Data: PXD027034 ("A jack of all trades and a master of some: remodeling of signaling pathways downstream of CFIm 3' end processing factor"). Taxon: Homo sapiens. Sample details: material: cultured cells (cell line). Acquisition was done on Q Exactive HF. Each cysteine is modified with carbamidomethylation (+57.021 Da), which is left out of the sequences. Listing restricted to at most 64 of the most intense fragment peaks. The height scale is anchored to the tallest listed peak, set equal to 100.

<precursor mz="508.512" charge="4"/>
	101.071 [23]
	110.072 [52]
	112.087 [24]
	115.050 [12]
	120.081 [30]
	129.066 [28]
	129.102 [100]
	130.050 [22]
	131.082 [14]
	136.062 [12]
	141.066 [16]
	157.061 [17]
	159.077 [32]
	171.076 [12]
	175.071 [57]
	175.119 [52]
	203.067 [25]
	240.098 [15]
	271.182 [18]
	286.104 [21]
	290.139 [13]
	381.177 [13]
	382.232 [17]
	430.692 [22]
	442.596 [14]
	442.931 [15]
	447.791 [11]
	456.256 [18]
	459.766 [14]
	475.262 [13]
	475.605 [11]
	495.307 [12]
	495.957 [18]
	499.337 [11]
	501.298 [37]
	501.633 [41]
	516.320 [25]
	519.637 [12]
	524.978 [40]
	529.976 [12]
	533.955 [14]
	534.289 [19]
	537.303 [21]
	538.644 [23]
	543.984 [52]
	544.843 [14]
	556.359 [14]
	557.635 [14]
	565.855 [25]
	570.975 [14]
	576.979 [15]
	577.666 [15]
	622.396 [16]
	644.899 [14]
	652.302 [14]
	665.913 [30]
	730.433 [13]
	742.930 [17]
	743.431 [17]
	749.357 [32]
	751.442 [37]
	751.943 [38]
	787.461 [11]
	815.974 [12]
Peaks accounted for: 175.12 y1 +R | 271.18 y4^2 +PLR | 533.96 y13^3 | 557.64 y14^3 +A | 203.07 b2 +DS | 447.79 y7-H3PO4^2 | 516.32 y8-H3PO4^2 | 565.86 y9-H3PO4^2 | 622.40 y10-H3PO4^2 | 665.91 y11-H3PO4^2 | 751.44 y13-H3PO4^2 | 286.10 b3-H2O | 175.07 a2 | 110.07 imm. H | 112.09 imm. R-NH3 | 534.29 y13^3 M+1 | 751.94 y13-H3PO4^2 M+1
Interpretation: DSTGAGNSLVHKRS(ph)PLRR (0.99)
Modified residues: phosphorylation on S14
Formula: C80H140N31O29P
Calculated mass: 2030.0171 Da
Matched intensity: 33%
Protein match: Metal-response element-binding transcription factor 2 (MTF2, Q9Y483)
Position in protein: 3-20
Organism: Homo sapiens
Measured neutral mass: 2030.019 Da
Stretches of unproven order: D1-S2, T3-G4, G6-S14, P15-R17